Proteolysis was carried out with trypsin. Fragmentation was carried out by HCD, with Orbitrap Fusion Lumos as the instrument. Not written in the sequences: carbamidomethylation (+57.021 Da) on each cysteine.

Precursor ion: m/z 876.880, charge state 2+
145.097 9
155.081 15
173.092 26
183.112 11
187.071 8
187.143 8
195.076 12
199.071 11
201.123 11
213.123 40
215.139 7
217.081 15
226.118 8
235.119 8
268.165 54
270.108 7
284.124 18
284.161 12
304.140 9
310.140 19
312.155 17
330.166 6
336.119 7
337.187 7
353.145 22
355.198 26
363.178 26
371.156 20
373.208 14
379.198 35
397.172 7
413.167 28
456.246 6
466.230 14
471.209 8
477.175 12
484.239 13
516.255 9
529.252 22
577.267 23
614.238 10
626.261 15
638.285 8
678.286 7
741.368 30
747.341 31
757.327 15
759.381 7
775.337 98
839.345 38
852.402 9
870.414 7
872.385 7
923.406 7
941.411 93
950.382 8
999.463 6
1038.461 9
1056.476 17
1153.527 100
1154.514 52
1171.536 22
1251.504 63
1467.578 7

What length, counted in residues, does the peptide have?
It has 16 residues.

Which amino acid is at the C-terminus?
P, that is, proline.

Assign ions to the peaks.
145.10 -> a2+; 155.08 -> b2-H2O+; 173.09 -> b2+; 183.11 -> int LS-H2O; 187.07 -> int GE; 187.14 -> int TL-CO; 199.07 -> int SE-H2O; 201.12 -> int LS; 213.12 -> y2+; 215.14 -> int TL; 217.08 -> int SE; 226.12 -> int PQ; 235.12 -> int HP; 268.17 -> b3-H2O+; 284.12 -> int EPG; 312.16 -> int LSE-H2O; 330.17 -> int LSE; 355.20 -> b4-H2O+; 363.18 -> int PQH; 371.16 -> int SEPG; 373.21 -> b4+; 379.20 -> y4-H3PO4+; 413.17 -> int EPGE; 477.18 -> y4+; 484.24 -> b5-H2O+; 516.26 -> y5-H3PO4+; 577.27 -> y11-H3PO4++; 614.24 -> y5+; 626.26 -> y11++; 741.37 -> y7-H3PO4+; 839.35 -> y7+; 870.41 -> y8-H3PO4+; 950.38 -> y8-H2O+; 1056.48 -> y10-H3PO4+; 1153.53 -> y11-H3PO4+; 1251.50 -> y11+; 1467.58 -> y13+

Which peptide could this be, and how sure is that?
ATLSEPGEEPQHPS[+79.9663]PP
How sure: 99%

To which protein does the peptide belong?
Protein phosphatase 1 regulatory subunit 1B (Ppp1r1b, Q60829), residues 179 to 194.

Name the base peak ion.
For m/z 1153.527, the assignment is y11-H3PO4+: the last 11 residues (PGEEPQHPSPP), charge 1+ after loss of phosphoric acid.

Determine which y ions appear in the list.
y2, y4, y5, y7, y11 and y13.

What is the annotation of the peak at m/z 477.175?
m/z 477.175 corresponds to y4+, i.e. the last 4 residues (PSPP), charge 1+.